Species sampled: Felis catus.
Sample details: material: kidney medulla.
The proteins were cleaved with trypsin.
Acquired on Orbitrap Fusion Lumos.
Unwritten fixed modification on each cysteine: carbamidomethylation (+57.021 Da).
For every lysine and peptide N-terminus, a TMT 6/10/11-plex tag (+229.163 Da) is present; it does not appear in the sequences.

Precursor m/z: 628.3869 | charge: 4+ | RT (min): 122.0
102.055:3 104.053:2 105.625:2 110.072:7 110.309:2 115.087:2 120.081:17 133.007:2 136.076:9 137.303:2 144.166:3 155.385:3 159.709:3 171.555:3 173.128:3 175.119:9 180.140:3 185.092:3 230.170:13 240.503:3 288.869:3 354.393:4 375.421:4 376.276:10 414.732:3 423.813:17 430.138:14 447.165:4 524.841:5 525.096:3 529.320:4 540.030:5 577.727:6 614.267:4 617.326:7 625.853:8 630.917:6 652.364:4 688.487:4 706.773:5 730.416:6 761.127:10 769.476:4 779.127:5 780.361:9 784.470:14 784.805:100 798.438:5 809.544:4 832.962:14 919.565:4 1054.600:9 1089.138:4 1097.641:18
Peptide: YEEEIKVLSDKLK - 0.99
Modified residues: only the fixed ones | Monoisotopic mass: 2509.5179 Da | Explained intensity: 27% | From protein: Tropomyosin 1 (TPM1, A0ABI7YWB5) | Organism: Felis catus | Order not fixed by the main ion series: V7-L8, S9-D10, K11-L12
Identified fragments: 423.813 = y3++; 832.962 = b10++; 230.170 = intact tag; 376.276 = y1; 136.076 = imm(Y); 780.361 = b4; 625.853 = b6++; 630.917 = y7++; 577.727 = y9+++; 540.030 = y8+++; 706.773 = y12+++; 524.841 = y5++; 809.544 = y8++; 102.055 = imm(E)